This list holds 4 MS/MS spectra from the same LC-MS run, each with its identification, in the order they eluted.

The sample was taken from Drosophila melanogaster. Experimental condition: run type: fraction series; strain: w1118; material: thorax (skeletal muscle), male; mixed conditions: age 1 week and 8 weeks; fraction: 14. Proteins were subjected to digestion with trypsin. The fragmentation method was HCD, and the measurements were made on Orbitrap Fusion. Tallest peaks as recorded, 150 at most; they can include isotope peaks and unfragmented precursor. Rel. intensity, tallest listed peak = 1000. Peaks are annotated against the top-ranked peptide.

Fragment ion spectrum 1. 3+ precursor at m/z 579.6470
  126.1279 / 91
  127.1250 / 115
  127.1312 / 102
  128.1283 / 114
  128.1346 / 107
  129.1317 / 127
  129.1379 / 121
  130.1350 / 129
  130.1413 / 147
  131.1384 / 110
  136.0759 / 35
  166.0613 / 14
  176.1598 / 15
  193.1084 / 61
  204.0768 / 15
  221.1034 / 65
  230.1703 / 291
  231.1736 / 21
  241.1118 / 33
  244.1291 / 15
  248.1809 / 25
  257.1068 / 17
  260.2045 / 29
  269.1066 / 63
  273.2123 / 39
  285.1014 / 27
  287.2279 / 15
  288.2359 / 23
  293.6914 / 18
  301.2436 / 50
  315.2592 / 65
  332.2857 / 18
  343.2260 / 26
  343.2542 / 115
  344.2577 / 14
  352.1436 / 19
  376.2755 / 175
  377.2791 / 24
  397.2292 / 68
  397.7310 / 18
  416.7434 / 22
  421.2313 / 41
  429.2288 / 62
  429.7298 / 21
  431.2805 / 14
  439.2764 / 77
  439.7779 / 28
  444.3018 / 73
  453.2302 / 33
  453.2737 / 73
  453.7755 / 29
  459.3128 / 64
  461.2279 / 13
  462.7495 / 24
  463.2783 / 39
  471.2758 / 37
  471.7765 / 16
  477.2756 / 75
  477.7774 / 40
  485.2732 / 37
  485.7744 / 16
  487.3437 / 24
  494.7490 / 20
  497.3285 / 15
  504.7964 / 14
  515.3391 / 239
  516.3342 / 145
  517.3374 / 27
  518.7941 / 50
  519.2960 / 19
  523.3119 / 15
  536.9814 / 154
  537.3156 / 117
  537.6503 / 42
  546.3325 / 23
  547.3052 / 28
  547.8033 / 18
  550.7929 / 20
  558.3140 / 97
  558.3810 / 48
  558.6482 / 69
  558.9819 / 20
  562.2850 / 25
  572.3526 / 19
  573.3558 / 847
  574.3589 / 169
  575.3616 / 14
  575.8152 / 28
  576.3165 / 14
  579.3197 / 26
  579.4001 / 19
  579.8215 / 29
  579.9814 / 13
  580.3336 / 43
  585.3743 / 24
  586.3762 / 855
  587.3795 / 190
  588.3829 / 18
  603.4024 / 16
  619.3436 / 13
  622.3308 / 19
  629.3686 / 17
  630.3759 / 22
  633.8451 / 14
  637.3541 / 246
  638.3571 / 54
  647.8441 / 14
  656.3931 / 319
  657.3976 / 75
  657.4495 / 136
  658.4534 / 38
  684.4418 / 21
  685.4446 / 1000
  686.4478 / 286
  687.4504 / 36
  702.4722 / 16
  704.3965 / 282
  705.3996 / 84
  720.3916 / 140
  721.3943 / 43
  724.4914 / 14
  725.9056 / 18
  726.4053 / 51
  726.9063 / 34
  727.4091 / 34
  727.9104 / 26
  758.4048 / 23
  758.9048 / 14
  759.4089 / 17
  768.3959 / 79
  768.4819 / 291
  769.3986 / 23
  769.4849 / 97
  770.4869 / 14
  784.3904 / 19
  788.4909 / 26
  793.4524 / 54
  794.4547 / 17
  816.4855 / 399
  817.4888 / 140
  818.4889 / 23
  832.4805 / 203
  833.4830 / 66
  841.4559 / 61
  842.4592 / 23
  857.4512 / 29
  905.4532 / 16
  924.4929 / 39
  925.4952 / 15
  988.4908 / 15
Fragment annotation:
| m/z | ion |
|---|---|
| 376.2755 | y1 +K[TMT6plex] |
| 523.3119 | y2 +M[Oxidation] |
| 637.3541 | y4 +GG |
| 768.3959 | y5 +M |
| 905.4532 | y6 +H |
| 453.2302 | y6^2 |
| 343.2542 | b1 +[TMT6plex]-I |
| 444.3018 | b2 +T |
| 515.3391 | b3 +A |
| 586.3762 | b4 +A |
| 685.4446 | b5 +V |
| 832.4805 | b6 +M[Oxidation] |
| 485.2732 | b7^2 +H |
| 550.7929 | b8^2 +M |
| 459.3128 | y2-64 |
| 516.3342 | y3-64 |
| 573.3558 | y4-64 |
| 619.3436 | y4-18 |
| 704.3965 | y5-64 |
| 841.4559 | y6-64 |
| 421.2313 | y6-64^2 |
| 988.4908 | y7-64 |
| 497.3285 | b3-18 |
| 768.4819 | b6-64 |
| 315.2592 | a1 |
| 487.3437 | a3 |
| 558.3810 | a4 |
| 657.4495 | a5 |
| 558.3140 | parent-64^3 |
| 244.1291 | internal TAA |
| 230.1703 | intact tag |
| 126.1279 | reporter ion |
| 127.1250 | reporter ion |
| 127.1312 | reporter ion |
| 128.1283 | reporter ion |
| 128.1346 | reporter ion |
| 129.1317 | reporter ion |
| 129.1379 | reporter ion |
| 130.1350 | reporter ion |
| 130.1413 | reporter ion |
| 131.1384 | reporter ion |
| 231.1736 | intact tag M+1 |
| 344.2577 | b1 M+1 |
| 377.2791 | y1 M+1 |
| 485.7744 | b7^2 M+1 |
| 517.3374 | y3-64 M+1 |
| 558.6482 | parent-64^3 M+1 |
| 558.9819 | parent-64^3 M+2 |
| 574.3589 | y4-64 M+1 |
| 575.3616 | y4-64 M+2 |
| 587.3795 | b4 M+1 |
| 588.3829 | b4 M+2 |
| 638.3571 | y4 M+1 |
| 658.4534 | a5 M+1 |
| 686.4478 | b5 M+1 |
| 687.4504 | b5 M+2 |
| 705.3996 | y5-64 M+1 |
| 769.3986 | y5 M+1 |
| 769.4849 | b6-64 M+1 |
| 770.4869 | b6-64 M+2 |
| 833.4830 | b6 M+1 |
| 842.4592 | y6-64 M+1 |
Possible sequences:
1. [TMT6plex]-ITAAVM[Oxidation]HMGGM[Oxidation]K[TMT6plex] (95%)
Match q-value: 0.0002; Neutral mass: 1735.919 Da

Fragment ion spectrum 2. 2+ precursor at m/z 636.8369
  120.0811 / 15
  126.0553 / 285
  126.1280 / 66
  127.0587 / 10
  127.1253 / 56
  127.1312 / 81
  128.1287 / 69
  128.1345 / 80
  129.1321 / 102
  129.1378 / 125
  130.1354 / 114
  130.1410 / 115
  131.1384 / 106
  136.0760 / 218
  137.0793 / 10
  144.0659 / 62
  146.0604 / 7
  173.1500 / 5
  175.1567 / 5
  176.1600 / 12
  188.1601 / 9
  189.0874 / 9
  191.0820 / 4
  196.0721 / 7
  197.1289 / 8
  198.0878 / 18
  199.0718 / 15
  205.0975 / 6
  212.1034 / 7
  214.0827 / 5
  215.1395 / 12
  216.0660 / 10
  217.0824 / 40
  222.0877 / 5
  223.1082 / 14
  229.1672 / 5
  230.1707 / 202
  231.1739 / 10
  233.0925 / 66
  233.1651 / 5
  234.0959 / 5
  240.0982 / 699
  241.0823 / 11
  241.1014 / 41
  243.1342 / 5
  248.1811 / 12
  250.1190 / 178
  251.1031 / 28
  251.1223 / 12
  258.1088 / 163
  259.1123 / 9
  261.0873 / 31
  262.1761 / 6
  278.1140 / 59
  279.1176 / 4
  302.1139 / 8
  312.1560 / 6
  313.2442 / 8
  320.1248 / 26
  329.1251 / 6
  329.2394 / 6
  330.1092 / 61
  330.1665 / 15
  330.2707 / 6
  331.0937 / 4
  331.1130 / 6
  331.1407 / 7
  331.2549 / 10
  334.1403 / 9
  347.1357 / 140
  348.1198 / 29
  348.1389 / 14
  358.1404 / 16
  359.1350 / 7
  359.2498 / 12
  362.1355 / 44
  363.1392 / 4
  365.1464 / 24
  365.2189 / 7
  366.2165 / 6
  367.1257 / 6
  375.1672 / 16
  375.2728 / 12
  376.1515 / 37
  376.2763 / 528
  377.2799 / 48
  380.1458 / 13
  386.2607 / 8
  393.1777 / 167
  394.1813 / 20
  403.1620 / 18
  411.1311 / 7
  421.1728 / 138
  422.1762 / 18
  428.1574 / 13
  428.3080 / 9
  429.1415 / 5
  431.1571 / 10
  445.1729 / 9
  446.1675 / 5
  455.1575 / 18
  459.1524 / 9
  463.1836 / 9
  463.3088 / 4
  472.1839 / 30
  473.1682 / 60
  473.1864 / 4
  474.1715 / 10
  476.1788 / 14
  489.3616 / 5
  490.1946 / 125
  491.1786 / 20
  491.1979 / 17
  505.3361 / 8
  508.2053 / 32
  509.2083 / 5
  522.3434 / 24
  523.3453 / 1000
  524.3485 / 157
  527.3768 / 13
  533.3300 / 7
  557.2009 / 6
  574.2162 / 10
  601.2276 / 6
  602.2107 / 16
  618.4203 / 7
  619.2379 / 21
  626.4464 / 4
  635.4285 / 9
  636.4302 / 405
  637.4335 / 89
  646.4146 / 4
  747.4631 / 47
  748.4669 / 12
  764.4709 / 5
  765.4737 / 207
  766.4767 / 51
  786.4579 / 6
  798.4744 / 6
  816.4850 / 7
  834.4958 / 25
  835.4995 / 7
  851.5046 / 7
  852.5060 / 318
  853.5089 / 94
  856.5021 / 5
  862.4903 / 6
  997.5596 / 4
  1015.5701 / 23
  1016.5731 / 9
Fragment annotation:
| m/z | ion |
|---|---|
| 376.2763 | y1 +K[TMT6plex] |
| 523.3453 | y2 +F |
| 765.4737 | y4 +EI |
| 852.5060 | y5 +S |
| 1015.5701 | y6 +Y |
| 144.0659 | b1 +[Acetyl]-T |
| 258.1088 | b2 +N |
| 421.1728 | b3 +Y |
| 508.2053 | b4 +S |
| 359.2498 | y1-17 |
| 505.3361 | y2-18 |
| 618.4203 | y3-18 |
| 747.4631 | y4-18 |
| 834.4958 | y5-18 |
| 997.5596 | y6-18 |
| 240.0982 | b2-18 |
| 241.0823 | b2-17 |
| 403.1620 | b3-18 |
| 490.1946 | b4-18 |
| 491.1786 | b4-17 |
| 619.2379 | b5-18 |
| 393.1777 | a3 |
| 189.0874 | internal SE-28 |
| 199.0718 | internal SE-18 |
| 215.1395 | internal EI-28 |
| 217.0824 | internal SE |
| 223.1082 | internal YS-28 |
| 233.0925 | internal YS-18 |
| 243.1342 | internal EI |
| 250.1190 | internal NY-28 |
| 251.1031 | internal YS |
| 278.1140 | internal NY |
| 312.1560 | internal SEI-18 |
| 330.1665 | internal SEI |
| 347.1357 | internal NYS-18 |
| 362.1355 | internal YSE-18 |
| 365.1464 | internal NYS |
| 380.1458 | internal YSE |
| 120.0811 | imm F |
| 136.0760 | imm Y |
| 230.1707 | intact tag |
| 126.1280 | reporter ion |
| 127.1253 | reporter ion |
| 127.1312 | reporter ion |
| 128.1287 | reporter ion |
| 128.1345 | reporter ion |
| 129.1321 | reporter ion |
| 129.1378 | reporter ion |
| 130.1354 | reporter ion |
| 130.1410 | reporter ion |
| 131.1384 | reporter ion |
| 137.0793 | imm Y M+1 |
| 231.1739 | intact tag M+1 |
| 234.0959 | internal YS-18 M+1 |
| 241.1014 | b2-18 M+1 |
| 251.1223 | internal NY-28 M+1 |
| 259.1123 | b2 M+1 |
| 279.1176 | internal NY M+1 |
| 348.1389 | internal NYS-18 M+1 |
| 363.1392 | internal YSE-18 M+1 |
| 377.2799 | y1 M+1 |
| 394.1813 | a3 M+1 |
| 422.1762 | b3 M+1 |
| 491.1979 | b4-18 M+1 |
| 509.2083 | b4 M+1 |
| 524.3485 | y2 M+1 |
| 748.4669 | y4-18 M+1 |
| 766.4767 | y4 M+1 |
| 835.4995 | y5-18 M+1 |
| 853.5089 | y5 M+1 |
| 1016.5731 | y6 M+1 |
Possible sequences:
1. [Acetyl]-TNYSEIFK[TMT6plex] (99%)
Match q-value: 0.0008; Protein's organism: Drosophila melanogaster; Neutral mass: 1271.659 Da

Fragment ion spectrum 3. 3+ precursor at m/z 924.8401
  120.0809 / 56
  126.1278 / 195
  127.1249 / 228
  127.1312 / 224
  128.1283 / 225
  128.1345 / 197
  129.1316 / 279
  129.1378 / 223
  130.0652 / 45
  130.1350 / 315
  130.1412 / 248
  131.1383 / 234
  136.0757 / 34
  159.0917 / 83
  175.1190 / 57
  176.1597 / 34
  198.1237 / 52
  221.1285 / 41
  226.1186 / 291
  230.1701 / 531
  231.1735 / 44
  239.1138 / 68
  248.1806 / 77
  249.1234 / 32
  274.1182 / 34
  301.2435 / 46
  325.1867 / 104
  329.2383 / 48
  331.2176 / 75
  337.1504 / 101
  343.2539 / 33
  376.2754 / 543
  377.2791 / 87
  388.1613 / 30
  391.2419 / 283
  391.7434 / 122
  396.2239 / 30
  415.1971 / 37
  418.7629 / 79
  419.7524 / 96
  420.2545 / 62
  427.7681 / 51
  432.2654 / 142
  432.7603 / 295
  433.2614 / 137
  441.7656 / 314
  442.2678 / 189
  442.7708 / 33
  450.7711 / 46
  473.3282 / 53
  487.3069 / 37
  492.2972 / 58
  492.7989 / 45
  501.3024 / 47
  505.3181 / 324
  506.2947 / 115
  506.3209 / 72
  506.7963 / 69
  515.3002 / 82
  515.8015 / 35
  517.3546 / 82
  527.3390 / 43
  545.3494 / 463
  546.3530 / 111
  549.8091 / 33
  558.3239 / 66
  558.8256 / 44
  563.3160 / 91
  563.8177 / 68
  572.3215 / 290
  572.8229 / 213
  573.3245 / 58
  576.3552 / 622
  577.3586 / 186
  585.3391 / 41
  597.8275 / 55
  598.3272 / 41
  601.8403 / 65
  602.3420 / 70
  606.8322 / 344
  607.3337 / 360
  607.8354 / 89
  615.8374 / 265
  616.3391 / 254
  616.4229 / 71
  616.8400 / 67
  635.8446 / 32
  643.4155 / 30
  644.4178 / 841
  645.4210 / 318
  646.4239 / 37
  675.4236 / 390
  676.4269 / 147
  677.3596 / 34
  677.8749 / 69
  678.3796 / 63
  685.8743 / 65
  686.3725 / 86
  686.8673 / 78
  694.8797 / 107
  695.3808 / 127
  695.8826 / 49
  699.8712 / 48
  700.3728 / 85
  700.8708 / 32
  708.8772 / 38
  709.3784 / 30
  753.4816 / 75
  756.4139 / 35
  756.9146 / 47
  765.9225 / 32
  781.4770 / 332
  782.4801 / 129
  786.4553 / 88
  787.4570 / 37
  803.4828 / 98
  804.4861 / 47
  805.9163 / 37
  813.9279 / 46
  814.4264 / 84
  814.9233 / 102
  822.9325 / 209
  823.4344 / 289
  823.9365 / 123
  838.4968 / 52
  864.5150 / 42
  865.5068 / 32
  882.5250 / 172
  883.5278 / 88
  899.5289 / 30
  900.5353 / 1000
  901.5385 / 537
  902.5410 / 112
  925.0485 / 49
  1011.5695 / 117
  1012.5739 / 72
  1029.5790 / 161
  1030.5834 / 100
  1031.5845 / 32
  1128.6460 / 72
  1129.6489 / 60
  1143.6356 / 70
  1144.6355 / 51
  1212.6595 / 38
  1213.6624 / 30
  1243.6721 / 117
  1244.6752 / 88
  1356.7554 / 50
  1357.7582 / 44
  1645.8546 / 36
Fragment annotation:
| m/z | ion |
|---|---|
| 376.2754 | y1 +K[TMT6plex] |
| 505.3181 | y2 +E |
| 576.3552 | y3 +A |
| 675.4236 | y4 +V |
| 803.4828 | y5 +Q |
| 900.5353 | y6 +P |
| 450.7711 | y6^2 |
| 1128.6460 | y8 +VE |
| 1243.6721 | y9 +D |
| 1356.7554 | y10 +L |
| 331.2176 | b1 +[TMT6plex]-T |
| 432.2654 | b2 +T |
| 545.3494 | b3 +L |
| 644.4178 | b4 +V |
| 781.4770 | b5 +H |
| 391.2419 | b5^2 |
| 882.5250 | b6 +T |
| 441.7656 | b6^2 |
| 515.3002 | b7^2 +F |
| 1143.6356 | b8 +N |
| 572.3215 | b8^2 |
| 615.8374 | b9^2 +S |
| 708.8772 | b10^2 +W |
| 822.9325 | b12^2 +LD |
| 487.3069 | y2-18 |
| 786.4553 | y5-17 |
| 527.3390 | b3-18 |
| 864.5150 | b6-18 |
| 432.7603 | b6-18^2 |
| 506.2947 | b7-18^2 |
| 563.3160 | b8-18^2 |
| 1212.6595 | b9-18 |
| 606.8322 | b9-18^2 |
| 699.8712 | b10-18^2 |
| 756.4139 | b11-18^2 |
| 813.9279 | b12-18^2 |
| 814.4264 | b12-17^2 |
| 517.3546 | a3 |
| 616.4229 | a4 |
| 753.4816 | a5 |
| 198.1237 | internal PQ-28 |
| 221.1285 | internal TF-28 |
| 226.1186 | internal PQ |
| 239.1138 | internal HT |
| 249.1234 | internal TF |
| 274.1182 | internal SW |
| 325.1867 | internal PQV |
| 388.1613 | internal NSW |
| 396.2239 | internal PQVA |
| 415.1971 | internal WLD |
| 120.0809 | imm F |
| 159.0917 | imm W |
| 230.1701 | intact tag |
| 126.1278 | reporter ion |
| 127.1249 | reporter ion |
| 127.1312 | reporter ion |
| 128.1283 | reporter ion |
| 128.1345 | reporter ion |
| 129.1316 | reporter ion |
| 129.1378 | reporter ion |
| 130.1350 | reporter ion |
| 130.1412 | reporter ion |
| 131.1383 | reporter ion |
| 231.1735 | intact tag M+1 |
| 377.2791 | y1 M+1 |
| 391.7434 | b5^2 M+1 |
| 433.2614 | b6-18^2 M+1 |
| 442.2678 | b6^2 M+1 |
| 442.7708 | b6^2 M+2 |
| 506.3209 | y2 M+1 |
| 506.7963 | b7-18^2 M+1 |
| 515.8015 | b7^2 M+1 |
| 546.3530 | b3 M+1 |
| 563.8177 | b8-18^2 M+1 |
| 572.8229 | b8^2 M+1 |
| 573.3245 | b8^2 M+2 |
| 577.3586 | y3 M+1 |
| 607.3337 | b9-18^2 M+1 |
| 607.8354 | b9-18^2 M+2 |
| 616.3391 | b9^2 M+1 |
| 616.8400 | b9^2 M+2 |
| 645.4210 | b4 M+1 |
| 646.4239 | b4 M+2 |
| 676.4269 | y4 M+1 |
| 709.3784 | b10^2 M+1 |
| 756.9146 | b11-18^2 M+1 |
| 782.4801 | b5 M+1 |
| 787.4570 | y5-17 M+1 |
| 804.4861 | y5 M+1 |
| 814.9233 | b12-17^2 M+1 |
| 823.4344 | b12^2 M+1 |
| 823.9365 | b12^2 M+2 |
| 883.5278 | b6 M+1 |
| 901.5385 | y6 M+1 |
| 902.5410 | y6 M+2 |
| 1129.6489 | y8 M+1 |
| 1144.6355 | b8 M+1 |
| 1213.6624 | b9-18 M+1 |
| 1244.6752 | y9 M+1 |
| 1357.7582 | y10 M+1 |
Possible sequences:
1. [TMT6plex]-TTLVHTFNSWLDVEPQVAEK[TMT6plex] (99%)
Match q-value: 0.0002; Protein's organism: Drosophila melanogaster; Neutral mass: 2771.498 Da

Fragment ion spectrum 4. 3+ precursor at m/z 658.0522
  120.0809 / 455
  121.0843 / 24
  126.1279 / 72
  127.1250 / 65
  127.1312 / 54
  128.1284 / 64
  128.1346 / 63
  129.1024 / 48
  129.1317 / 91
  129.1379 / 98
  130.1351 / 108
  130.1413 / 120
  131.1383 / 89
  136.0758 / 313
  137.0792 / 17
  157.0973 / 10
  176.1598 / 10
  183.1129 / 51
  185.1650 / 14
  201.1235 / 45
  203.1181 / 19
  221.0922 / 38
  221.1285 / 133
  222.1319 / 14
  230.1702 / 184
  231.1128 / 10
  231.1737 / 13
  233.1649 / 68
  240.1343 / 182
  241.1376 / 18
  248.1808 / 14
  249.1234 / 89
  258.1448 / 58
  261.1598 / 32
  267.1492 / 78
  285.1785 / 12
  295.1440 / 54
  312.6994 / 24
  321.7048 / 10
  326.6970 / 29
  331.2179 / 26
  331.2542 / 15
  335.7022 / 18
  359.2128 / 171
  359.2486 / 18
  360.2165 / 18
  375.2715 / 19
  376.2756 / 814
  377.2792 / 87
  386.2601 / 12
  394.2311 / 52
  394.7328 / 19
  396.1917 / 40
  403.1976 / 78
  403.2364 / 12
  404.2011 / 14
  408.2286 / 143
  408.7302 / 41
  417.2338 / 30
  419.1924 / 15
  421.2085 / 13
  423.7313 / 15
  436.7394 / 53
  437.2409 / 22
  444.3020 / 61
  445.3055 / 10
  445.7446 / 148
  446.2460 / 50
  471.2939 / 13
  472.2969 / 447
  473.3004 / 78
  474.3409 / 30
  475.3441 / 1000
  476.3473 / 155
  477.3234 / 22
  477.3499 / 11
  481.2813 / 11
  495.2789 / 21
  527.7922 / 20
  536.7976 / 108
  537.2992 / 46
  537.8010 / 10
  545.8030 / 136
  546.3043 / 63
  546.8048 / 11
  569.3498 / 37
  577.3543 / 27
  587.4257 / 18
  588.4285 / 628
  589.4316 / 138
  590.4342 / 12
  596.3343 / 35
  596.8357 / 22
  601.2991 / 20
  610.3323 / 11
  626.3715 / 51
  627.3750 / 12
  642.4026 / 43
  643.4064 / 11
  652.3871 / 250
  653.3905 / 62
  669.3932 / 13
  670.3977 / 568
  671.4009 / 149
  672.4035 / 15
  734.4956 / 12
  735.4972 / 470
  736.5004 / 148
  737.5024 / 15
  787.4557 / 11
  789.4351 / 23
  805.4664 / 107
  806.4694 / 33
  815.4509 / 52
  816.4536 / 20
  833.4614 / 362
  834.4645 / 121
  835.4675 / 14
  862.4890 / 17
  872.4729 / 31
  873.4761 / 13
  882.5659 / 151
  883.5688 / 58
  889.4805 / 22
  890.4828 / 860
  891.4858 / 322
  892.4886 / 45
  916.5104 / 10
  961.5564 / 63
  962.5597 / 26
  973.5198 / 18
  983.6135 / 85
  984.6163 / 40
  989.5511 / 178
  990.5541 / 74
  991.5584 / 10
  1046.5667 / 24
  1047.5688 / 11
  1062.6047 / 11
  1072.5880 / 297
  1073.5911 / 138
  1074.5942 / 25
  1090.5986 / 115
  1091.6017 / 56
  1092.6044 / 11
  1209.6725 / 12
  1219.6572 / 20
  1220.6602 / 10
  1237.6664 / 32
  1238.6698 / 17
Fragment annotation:
| m/z | ion |
|---|---|
| 376.2756 | y1 +K[TMT6plex] |
| 475.3441 | y2 +V |
| 588.4285 | y3 +L |
| 735.4972 | y4 +F |
| 882.5659 | y5 +F |
| 983.6135 | y6 +T |
| 359.2128 | b1 +[TMT6plex]-E |
| 472.2969 | b2 +L |
| 569.3498 | b3 +P |
| 670.3977 | b4 +T |
| 833.4614 | b5 +Y |
| 890.4828 | b6 +G |
| 989.5511 | b7 +V |
| 1090.5986 | b8 +T |
| 1237.6664 | b9 +F |
| 359.2486 | y1-17 |
| 815.4509 | b5-18 |
| 872.4729 | b6-18 |
| 1072.5880 | b8-18 |
| 1219.6572 | b9-18 |
| 331.2179 | a1 |
| 444.3020 | a2 |
| 642.4026 | a4 |
| 805.4664 | a5 |
| 862.4890 | a6 |
| 961.5564 | a7 |
| 1062.6047 | a8 |
| 1209.6725 | a9 |
| 652.3871 | parent-17^3 |
| 129.1024 | internal GV-28 |
| 157.0973 | internal GV |
| 183.1129 | internal VT-18 |
| 201.1235 | internal VT |
| 221.0922 | internal YG |
| 221.1285 | internal TF-28 |
| 231.1128 | internal TF-18 |
| 233.1649 | internal FL-28 |
| 240.1343 | internal GVT-18 |
| 249.1234 | internal TF |
| 258.1448 | internal GVT |
| 261.1598 | internal FL |
| 267.1492 | internal FF-28 |
| 295.1440 | internal FF |
| 396.1917 | internal TFF |
| 408.2286 | internal FFL |
| 419.1924 | internal PTYG |
| 421.2085 | internal TYGV |
| 120.0809 | imm F |
| 136.0758 | imm Y |
| 230.1702 | intact tag |
| 126.1279 | reporter ion |
| 127.1250 | reporter ion |
| 127.1312 | reporter ion |
| 128.1284 | reporter ion |
| 128.1346 | reporter ion |
| 129.1317 | reporter ion |
| 129.1379 | reporter ion |
| 130.1351 | reporter ion |
| 130.1413 | reporter ion |
| 131.1383 | reporter ion |
| 121.0843 | imm F M+1 |
| 137.0792 | imm Y M+1 |
| 222.1319 | internal TF-28 M+1 |
| 231.1737 | intact tag M+1 |
| 241.1376 | internal GVT-18 M+1 |
| 360.2165 | b1 M+1 |
| 377.2792 | y1 M+1 |
| 445.3055 | a2 M+1 |
| 473.3004 | b2 M+1 |
| 476.3473 | y2 M+1 |
| 477.3499 | y2 M+2 |
| 589.4316 | y3 M+1 |
| 590.4342 | y3 M+2 |
| 643.4064 | a4 M+1 |
| 671.4009 | b4 M+1 |
| 672.4035 | b4 M+2 |
| 736.5004 | y4 M+1 |
| 737.5024 | y4 M+2 |
| 806.4694 | a5 M+1 |
| 816.4536 | b5-18 M+1 |
| 834.4645 | b5 M+1 |
| 835.4675 | b5 M+2 |
| 873.4761 | b6-18 M+1 |
| 883.5688 | y5 M+1 |
| 891.4858 | b6 M+1 |
| 892.4886 | b6 M+2 |
| 962.5597 | a7 M+1 |
| 984.6163 | y6 M+1 |
| 990.5541 | b7 M+1 |
| 991.5584 | b7 M+2 |
| 1073.5911 | b8-18 M+1 |
| 1074.5942 | b8-18 M+2 |
| 1091.6017 | b8 M+1 |
| 1092.6044 | b8 M+2 |
| 1220.6602 | b9-18 M+1 |
| 1238.6698 | b9 M+1 |
Possible sequences:
1. [TMT6plex]-ELPTYGVTFFLVK[TMT6plex] (90%)
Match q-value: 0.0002; Protein's organism: Drosophila melanogaster; Neutral mass: 1971.135 Da